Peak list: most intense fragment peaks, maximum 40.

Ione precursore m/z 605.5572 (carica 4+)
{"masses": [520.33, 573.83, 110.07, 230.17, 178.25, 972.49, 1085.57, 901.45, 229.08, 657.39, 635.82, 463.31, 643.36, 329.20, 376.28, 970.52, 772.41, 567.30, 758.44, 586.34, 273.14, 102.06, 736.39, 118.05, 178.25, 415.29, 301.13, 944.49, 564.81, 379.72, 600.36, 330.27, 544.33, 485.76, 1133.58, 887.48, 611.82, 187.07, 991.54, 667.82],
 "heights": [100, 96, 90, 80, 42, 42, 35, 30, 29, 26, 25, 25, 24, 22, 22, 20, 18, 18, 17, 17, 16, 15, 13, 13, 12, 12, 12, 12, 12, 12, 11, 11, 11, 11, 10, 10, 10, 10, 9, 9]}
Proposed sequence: (+229.16)-QK(+100.02)GEEALHYM(+15.99)ETHGSK(+229.16)
Confidence: highly likely, 85%
Other possibilities: none close
Precursor mass error: +4.4 ppm
Explained intensity: 70%
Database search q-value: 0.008
Source protein: CoA-substrate-specific enzyme activase (Dhaf_2933, B8FYN3)
Position in protein: 840-855
Neutral mass: 2418.200 Da
Peak labels:
m/z 102.06: imm(E)
m/z 110.07: imm(H)
m/z 187.07: internal GE
m/z 230.17: cleaved tag
m/z 273.14: internal HY-CO
m/z 301.13: internal HY
m/z 329.20: y4(2+)
m/z 376.28: y1
m/z 379.72: y5(2+)
m/z 463.31: y2
m/z 520.33: y3
m/z 586.34: b2
m/z 611.82: b8(2+)
m/z 635.82: y9-CH4SO(2+)
m/z 643.36: b3
m/z 657.39: y4
m/z 667.82: y9(2+)
m/z 758.44: y5
m/z 772.41: b4
m/z 887.48: y6
m/z 901.45: b5
m/z 944.49: a6
m/z 970.52: y7-CH4SO
m/z 972.49: b6
m/z 1085.57: b7
m/z 1133.58: y8-CH4SO

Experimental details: The sample comes from Desulfitobacterium hafniense DCB-2. Recorded for this sample: strain: DCB-2; material: cells; extract: OFF-Gel peptide fraction; fraction: 03. Proteolysis was carried out with trypsin. Instrument: Orbitrap Fusion Lumos (fragmentation by HCD).